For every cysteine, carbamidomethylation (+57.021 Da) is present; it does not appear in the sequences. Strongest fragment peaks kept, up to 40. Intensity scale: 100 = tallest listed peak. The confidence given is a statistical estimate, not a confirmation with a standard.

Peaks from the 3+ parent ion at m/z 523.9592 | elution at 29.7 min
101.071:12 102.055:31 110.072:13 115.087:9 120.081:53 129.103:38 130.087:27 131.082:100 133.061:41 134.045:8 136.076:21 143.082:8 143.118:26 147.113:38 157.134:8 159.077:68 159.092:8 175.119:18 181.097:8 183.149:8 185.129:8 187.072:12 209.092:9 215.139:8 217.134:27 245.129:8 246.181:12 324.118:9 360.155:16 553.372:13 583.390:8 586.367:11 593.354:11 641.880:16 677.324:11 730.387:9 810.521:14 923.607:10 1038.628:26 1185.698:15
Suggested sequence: SAEPFDLTRPPLVK - firm, 99%
Formula: C72H116N18O21 | Matched intensity: 68% | Backbone bonds with an ion: 9 of 13 | Measured neutral mass: 1568.856 Da
Fragment ions: 102.055 (immonium E), 120.081 (immonium F), 129.103 (y1-H2O), 130.087 (y1-NH3), 131.082 (a2), 147.113 (y1), 159.077 (b2), 215.139 (internal LT), 217.134 (internal PF-CO), 245.129 (internal PF), 246.181 (y2), 360.155 (internal PFD), 553.372 (y5), 593.354 (y10^2), 641.880 (y11^2), 730.387 (internal PFDLTR), 810.521 (y7), 923.607 (y8), 1038.628 (y9), 1185.698 (y10)

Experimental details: The analysed material came from Methylomonas sp. The study asks why a single-point mutation (L219M) in alanyl-tRNA synthetase raises lactate tolerance in the methanotroph Methylomonas sp. DH-1. Whole-cell proteomes of strains carrying wild-type AlaRS or AlaRS L219M were compared under normal growth and lactate stress. Recorded for this sample: strain: DH-1; material: cells; medium: nitrate mineral salts medium with 20% methane. Digestion enzyme: trypsin. MS/MS on Q Exactive Plus, fragmentation by HCD.